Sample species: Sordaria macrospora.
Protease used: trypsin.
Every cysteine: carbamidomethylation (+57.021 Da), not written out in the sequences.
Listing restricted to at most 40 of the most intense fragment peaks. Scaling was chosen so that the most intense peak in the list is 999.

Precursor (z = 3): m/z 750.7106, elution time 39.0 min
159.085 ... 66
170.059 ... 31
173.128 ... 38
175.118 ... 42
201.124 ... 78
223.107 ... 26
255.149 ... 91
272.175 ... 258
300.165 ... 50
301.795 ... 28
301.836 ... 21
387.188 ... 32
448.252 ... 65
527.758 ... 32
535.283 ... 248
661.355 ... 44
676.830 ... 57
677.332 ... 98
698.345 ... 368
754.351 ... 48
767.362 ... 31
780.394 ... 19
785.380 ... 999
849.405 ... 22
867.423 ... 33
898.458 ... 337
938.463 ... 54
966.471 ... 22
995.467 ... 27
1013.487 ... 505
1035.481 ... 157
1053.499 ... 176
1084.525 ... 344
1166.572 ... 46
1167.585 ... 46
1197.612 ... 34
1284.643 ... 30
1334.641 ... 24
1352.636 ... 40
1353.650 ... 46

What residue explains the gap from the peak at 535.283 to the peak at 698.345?
The peaks are 163.062 apart, matching tyrosine (Y) with residue mass 163.063.

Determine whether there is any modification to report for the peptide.
No, none.

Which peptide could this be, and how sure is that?
WINKHTDASLADISYSTTAR
Confidence: near certain

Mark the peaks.
y1 175.12
y4 448.25
y5 535.28
y6 698.35
y7 785.38
y8 898.46
y9 1013.49
y10 1084.53
y11 1197.61
y12 1284.64
b2 300.17
b8 966.47
b9 1053.50
b12 1352.64
b12^2 676.83
y7-H2O 767.36
y9-H2O 995.47
b5-H2O 661.36
b9-H2O 1035.48
b12-H2O 1334.64
b15-H2O^2 849.41
a2 272.18
int SL-CO 173.13
int SL 201.12
int DASL 387.19
b12 M+1 1353.65

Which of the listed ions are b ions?
b2, b8, b9 and b12.

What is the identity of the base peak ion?
The peak at m/z 785.380 is y7: the last 7 residues (SYSTTAR), charge 1+.

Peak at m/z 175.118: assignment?
m/z 175.118 is identified as y1, representing the last residue (R), charge 1+.